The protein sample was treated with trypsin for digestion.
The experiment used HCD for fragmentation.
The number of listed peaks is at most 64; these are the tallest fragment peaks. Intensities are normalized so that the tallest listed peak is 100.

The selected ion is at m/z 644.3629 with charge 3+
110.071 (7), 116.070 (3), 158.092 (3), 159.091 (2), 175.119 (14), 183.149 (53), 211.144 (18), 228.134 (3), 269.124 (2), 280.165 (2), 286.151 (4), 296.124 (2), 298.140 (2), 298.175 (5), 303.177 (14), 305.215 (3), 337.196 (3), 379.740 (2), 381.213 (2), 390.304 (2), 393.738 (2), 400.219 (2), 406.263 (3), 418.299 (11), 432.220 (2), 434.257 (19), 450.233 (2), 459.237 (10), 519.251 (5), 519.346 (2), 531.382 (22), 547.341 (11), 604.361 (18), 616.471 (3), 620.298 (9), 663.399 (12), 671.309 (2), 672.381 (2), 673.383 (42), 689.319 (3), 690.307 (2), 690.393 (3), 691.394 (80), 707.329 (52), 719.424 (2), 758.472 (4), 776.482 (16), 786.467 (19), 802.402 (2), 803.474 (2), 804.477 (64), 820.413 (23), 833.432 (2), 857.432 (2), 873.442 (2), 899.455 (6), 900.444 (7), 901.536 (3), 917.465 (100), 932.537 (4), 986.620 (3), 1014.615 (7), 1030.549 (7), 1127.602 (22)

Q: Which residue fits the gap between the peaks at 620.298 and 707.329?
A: Gap: 87.031 | Match: serine (S) | Residue mass: 87.032

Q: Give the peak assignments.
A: 175.119 y1 +R, 303.177 y2 +Q, 432.220 y3 +E, 519.251 y4 +S, 620.298 y5 +T, 707.329 y6 +S, 820.413 y7 +L, 917.465 y8 +P, 459.237 y8²⁺, 1030.549 y9 +L, 1127.602 y10 +P, 434.257 b1 +[TMTpro]-E, 547.341 b2 +L, 604.361 b3 +G, 691.394 b4 +S, 804.477 b5 +L, 901.536 b6 +P, 1014.615 b7 +L, 158.092 y1-NH3, 286.151 y2-NH3, 689.319 y6-H2O, 690.307 y6-NH3, 802.402 y7-H2O, 899.455 y8-H2O, 900.444 y8-NH3, 450.233 y8-H2O²⁺, 673.383 b4-H2O, 786.467 b5-H2O, 406.263 a1, 519.346 a2, 663.399 a4, 776.482 a5, 986.620 a7, 183.149 int(LP-CO), 211.144 int(LP), 280.165 int(SLP-H2O), 298.175 int(SLP), 305.215 tag ion

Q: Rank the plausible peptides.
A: {"[TMTpro]-ELGSLPLPLSTSEQR": "firm"}

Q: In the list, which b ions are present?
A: b1, b2, b3, b4, b5, b6 and b7.

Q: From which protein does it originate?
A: Syntaxin-12 (STX12, Q86Y82), residues 83 to 97.

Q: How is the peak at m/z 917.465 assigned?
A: m/z: 917.465 | Ion: y8 | Description: the last 8 residues (PLSTSEQR), charge 1+

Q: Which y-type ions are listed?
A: y1, y2, y3, y4, y5, y6, y7, y8, y9 and y10.